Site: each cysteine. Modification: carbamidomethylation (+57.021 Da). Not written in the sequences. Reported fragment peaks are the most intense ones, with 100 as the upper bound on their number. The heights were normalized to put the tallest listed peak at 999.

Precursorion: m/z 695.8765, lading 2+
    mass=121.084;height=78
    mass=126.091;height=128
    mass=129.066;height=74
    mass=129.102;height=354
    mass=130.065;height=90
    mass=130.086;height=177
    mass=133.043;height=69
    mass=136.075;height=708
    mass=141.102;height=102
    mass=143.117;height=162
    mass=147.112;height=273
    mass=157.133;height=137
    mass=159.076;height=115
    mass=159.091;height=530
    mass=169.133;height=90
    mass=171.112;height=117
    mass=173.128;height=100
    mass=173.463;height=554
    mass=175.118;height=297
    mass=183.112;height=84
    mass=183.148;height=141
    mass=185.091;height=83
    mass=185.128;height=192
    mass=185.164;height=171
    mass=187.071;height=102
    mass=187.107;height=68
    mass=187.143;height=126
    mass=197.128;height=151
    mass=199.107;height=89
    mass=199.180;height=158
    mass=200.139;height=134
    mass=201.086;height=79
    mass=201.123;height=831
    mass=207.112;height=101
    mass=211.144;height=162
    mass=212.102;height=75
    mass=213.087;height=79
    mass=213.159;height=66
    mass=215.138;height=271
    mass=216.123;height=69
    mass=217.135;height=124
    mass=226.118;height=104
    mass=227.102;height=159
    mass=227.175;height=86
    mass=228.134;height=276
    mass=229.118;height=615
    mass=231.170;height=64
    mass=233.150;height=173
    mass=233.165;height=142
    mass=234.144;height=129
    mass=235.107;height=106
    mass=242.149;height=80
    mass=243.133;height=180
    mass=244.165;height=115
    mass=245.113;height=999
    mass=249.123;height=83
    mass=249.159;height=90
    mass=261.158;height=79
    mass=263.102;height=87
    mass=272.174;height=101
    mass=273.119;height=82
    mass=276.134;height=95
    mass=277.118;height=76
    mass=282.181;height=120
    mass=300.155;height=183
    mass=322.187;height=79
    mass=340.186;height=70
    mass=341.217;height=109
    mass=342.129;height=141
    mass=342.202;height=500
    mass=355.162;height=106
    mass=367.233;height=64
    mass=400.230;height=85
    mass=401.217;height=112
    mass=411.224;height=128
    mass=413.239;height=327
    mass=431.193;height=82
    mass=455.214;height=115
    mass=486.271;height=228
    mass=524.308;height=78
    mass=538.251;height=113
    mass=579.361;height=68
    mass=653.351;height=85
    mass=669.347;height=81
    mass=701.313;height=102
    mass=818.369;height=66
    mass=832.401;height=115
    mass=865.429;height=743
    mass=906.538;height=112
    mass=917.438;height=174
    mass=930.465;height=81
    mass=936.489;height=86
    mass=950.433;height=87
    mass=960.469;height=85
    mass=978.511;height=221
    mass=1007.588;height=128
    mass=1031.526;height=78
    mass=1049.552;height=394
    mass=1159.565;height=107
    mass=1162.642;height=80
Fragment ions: 147.112 is y1 +K; 411.224 is y3 +TY; 524.308 is y4 +L; 653.351 is y5 +E; 865.429 is y7 +PD; 978.511 is y8 +L; 1049.552 is y9 +A; 1162.642 is y10 +I; 229.118 is b2 +DL; 342.202 is b3 +I; 413.239 is b4 +A; 129.102 is y1-H2O; 130.086 is y1-NH3; 201.123 is a2; 282.181 is ALP internal; 342.129 is PDE internal; 455.214 is LPDE internal; 136.075 is immonium Y
Best match: DLIALPDELTYK
ID confidence: firm, 99%
Other possibilities: none in contention
Molecular formula: C64H103N13O21 | Bonds covered: 8 of 11 | Precursor neutral mass: 1389.738 Da | Stretches of unproven order: D1-L2, P6-D7, T10-Y11

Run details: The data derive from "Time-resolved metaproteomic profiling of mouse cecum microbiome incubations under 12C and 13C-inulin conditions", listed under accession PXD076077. Proteins were digested with trypsin. The mass spectrometer used was Orbitrap Fusion, with HCD as the fragmentation method.